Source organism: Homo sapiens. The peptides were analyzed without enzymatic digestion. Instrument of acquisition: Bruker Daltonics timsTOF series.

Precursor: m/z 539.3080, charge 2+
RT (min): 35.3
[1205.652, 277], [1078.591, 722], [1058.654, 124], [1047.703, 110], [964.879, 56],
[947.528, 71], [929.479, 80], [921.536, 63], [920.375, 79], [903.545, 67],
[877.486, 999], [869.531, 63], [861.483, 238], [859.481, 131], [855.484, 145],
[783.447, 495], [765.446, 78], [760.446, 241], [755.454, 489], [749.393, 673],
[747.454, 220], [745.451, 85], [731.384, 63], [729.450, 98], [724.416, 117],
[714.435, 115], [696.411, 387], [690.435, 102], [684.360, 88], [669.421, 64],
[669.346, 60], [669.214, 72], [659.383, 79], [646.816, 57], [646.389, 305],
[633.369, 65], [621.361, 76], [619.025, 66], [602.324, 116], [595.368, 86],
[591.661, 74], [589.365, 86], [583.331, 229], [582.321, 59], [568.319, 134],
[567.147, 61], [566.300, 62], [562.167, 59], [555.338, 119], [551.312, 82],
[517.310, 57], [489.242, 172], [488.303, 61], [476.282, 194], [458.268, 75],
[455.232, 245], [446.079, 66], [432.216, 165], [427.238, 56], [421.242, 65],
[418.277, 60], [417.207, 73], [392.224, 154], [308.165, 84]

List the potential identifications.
{"SLKFLGHLY": "secure"}

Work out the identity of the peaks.
internal LGH: 308.165
b7^2+: 392.224
y3: 432.216
internal FLGH: 455.232
b4-18: 458.268
b4: 476.282
y4: 489.242
b5: 589.365
y5: 602.324
b6: 646.389
y6: 749.393
a7: 755.454
b7: 783.447
y7: 877.486